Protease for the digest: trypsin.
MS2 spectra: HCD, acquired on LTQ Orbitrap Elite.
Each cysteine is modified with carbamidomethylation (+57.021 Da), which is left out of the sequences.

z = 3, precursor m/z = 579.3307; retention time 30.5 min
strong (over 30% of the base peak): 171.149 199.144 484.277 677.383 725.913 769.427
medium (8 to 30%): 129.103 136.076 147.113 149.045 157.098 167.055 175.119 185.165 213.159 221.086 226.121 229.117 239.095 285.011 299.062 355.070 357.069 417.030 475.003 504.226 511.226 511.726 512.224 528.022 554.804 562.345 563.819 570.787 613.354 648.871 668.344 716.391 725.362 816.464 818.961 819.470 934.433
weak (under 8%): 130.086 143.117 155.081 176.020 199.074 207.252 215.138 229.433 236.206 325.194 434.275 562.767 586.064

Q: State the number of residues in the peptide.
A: 18 residues long.

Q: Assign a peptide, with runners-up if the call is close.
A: VVSPGAVSGDRPLALAAR (high, 99%)

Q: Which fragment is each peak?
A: a2 at 171.149 | y1 at 175.119 | b2 at 199.144 | PGA internal at 226.121 | y8 2+ at 434.275 | y15 3+ at 484.277 | y11 2+ at 563.819 | y12 2+ at 613.354 | y13 2+ at 648.871 | y14 2+ at 677.383 | y15 2+ at 725.913 | y16 2+ at 769.427 | y17 2+ at 818.961 | y17 2+ iso1 at 819.470